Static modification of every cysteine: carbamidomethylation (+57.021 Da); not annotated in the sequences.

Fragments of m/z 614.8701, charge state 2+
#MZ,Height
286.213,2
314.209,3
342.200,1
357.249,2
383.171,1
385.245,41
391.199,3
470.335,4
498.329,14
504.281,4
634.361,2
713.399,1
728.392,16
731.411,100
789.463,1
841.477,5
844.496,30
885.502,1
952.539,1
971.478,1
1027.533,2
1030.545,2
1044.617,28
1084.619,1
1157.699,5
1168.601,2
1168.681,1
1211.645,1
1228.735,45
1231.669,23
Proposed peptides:
1) ALK[+72.0211]IPAMTIAK (75%)
Neutral mass: 1227.726 Da
Interpreted peaks:
314.209: y3-NH3
357.249: a3
385.245: b3
470.335: a4
498.329: b4
634.361: y6
713.399: y7-H2O
731.411: y7
844.496: y8
1044.617: y9
1157.699: y10
1228.735: p

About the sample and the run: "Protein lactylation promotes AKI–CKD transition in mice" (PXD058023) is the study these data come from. The sample is from Mus musculus. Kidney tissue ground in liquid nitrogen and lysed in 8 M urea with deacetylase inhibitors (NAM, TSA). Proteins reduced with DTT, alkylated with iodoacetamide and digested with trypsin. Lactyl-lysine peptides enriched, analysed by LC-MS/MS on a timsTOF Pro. Sample conditions: material: kidney. The digest was prepared with trypsin. Acquired on timsTOF Pro. Charge deconvolution was applied to those fragments whose charge was readable.